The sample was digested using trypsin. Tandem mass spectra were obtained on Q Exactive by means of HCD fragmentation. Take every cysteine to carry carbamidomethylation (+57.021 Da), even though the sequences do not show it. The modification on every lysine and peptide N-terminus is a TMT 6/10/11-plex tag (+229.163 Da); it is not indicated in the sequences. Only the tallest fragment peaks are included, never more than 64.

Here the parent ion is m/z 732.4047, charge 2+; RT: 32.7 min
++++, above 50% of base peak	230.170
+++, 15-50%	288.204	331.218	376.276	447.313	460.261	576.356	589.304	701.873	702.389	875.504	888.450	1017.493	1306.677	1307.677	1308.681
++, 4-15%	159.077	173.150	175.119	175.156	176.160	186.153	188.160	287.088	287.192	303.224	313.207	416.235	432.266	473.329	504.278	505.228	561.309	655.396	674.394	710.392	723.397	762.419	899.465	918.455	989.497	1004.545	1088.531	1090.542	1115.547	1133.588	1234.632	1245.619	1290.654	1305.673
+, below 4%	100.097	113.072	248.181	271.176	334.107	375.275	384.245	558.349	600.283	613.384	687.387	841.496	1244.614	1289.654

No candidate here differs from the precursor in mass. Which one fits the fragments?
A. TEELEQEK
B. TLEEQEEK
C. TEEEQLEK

Candidate A: TEELEQEK. Tally of matched b and y ions: 10 for A, 6 for B and 8 for C.

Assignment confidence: 95%
Explained peaks:
  376.276 y1
  762.419 y4
  875.504 y5
  1004.545 y6
  1133.588 y7
  331.218 b1
  460.261 b2
  589.304 b3
  702.389 b4
  1088.531 b7
  303.224 a1
  432.266 a2
  561.309 a3
  674.394 a4
  723.397 precursor-H2O++
  230.170 whole tag